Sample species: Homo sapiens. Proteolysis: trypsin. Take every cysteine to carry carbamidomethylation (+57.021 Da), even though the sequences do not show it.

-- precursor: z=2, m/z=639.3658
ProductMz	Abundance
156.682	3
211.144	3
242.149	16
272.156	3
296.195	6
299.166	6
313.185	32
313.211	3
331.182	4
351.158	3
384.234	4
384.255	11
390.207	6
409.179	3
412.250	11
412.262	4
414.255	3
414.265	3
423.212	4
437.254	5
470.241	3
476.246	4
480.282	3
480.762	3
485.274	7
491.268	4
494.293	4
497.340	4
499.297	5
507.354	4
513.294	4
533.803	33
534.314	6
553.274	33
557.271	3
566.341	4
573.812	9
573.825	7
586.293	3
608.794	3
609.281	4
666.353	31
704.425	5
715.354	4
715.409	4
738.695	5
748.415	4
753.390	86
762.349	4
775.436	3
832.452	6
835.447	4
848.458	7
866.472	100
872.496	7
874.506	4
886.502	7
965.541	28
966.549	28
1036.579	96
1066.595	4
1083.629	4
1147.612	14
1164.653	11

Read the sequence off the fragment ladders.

The precursor is at m/z 639.3658, its charge is 2+, and its neutral mass is 1276.717 Da.

y ladder from the C-terminus, baseline water + proton = 19.018:
y? 390.207: +371.189 = residues left unassigned
y? 553.274: +163.067 = Y
y? 666.353: +113.079 = L/I
y? 753.390: +87.037 = S
y? 866.472: +113.082 = L/I
y? 965.541: +99.069 = V
y? 1036.579: +71.038 = A
y? 1164.653: +128.074 = Q
Between the last y ion and the whole peptide (MH+): 113.07 = L/I

b series, read from the N-terminus, starting from a proton (1.007):
b2 242.149: +241.142 = a gap that may be L/I + Q (this step gives no order)
b3 313.185: +71.036 = A
b4 412.250: +99.065 = V

What the steps support is LQAVLSLY<gap 371.189>; they leave the rest open. L is written for L/I.

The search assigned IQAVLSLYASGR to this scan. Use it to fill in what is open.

Gap 371.189 -> ASGR (371.192)
Total: 1276.714 Da calculated, 1276.717 Da from the precursor.

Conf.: almost certain
Fragment annotation: 866.472 = y8, 1036.579 = y10, 753.390 = y7, 553.274 = y5, 313.185 = b3, 666.353 = y6, 966.549 = y9 isotope, 965.541 = y9, 242.149 = b2, 1147.612 = y11-NH3, 1164.653 = y11, 412.250 = b4, 573.812 = y11-H2O++, 848.458 = y8-H2O, 390.207 = y4